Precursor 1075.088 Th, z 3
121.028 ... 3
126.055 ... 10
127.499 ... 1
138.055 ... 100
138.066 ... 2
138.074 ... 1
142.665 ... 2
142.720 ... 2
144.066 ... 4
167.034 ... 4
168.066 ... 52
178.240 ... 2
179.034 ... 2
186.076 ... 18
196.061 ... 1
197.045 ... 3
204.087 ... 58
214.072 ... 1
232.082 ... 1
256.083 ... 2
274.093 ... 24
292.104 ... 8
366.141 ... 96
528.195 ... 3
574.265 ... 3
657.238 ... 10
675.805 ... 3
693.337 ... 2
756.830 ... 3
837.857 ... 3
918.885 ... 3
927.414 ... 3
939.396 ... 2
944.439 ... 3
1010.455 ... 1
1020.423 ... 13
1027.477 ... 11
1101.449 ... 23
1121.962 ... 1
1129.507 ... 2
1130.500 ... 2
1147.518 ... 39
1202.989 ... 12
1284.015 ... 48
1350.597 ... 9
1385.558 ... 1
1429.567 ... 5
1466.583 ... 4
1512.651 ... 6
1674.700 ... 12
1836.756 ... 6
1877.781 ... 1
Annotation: nothing assigned
Best match: unidentified
Observed mass: 3222.242 Da

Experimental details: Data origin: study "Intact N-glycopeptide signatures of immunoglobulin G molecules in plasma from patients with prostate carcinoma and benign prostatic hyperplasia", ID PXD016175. The sample under study is from Homo sapiens. Recorded for this sample: material: blood plasma, purified IgG; clinical group: prostate carcinoma; extract: HILIC N-glycopeptide enrichment. The sample was digested using trypsin. Spectra from Orbitrap Fusion Lumos, fragmentation method HCD.